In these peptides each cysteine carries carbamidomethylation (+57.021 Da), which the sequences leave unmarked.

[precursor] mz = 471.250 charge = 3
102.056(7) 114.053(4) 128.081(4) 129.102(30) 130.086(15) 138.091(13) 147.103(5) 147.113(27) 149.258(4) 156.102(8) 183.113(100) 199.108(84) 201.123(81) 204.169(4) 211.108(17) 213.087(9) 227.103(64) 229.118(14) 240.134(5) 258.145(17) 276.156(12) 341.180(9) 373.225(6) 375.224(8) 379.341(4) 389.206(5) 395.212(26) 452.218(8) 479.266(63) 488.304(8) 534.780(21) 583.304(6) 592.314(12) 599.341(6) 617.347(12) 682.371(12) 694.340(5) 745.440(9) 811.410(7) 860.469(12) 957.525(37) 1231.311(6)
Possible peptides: {"EVPEPDKELVEK": "firm"}
Mods: none | Calculated mass: 1410.7242 Da | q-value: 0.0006 | Neutral mass: 1410.728 Da | Specificity: one end was not made by the enzyme
Peak identities:
147.113: y1 +K
276.156: y2 +E
375.224: y3 +V
488.304: y4 +L
617.347: y5 +E
745.440: y6 +K
373.225: y6++
860.469: y7 +D
957.525: y8 +P
479.266: y8++
592.314: y10++ +PE
395.212: y10+++
229.118: b2 +EV
129.102: y1-H2O
130.086: y1-NH3
258.145: y2-H2O
599.341: y5-H2O
534.780: y9-H2O++
583.304: y10-H2O++
211.108: b2-H2O
102.056: a1
201.123: a2
199.108: int(PE-CO)
213.087: int(PD)
227.103: int(PE)
341.180: int(PDK)

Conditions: The sample was sourced from Salmo salar. Proteins were digested with trypsin. Run on Q Exactive, fragmented with HCD.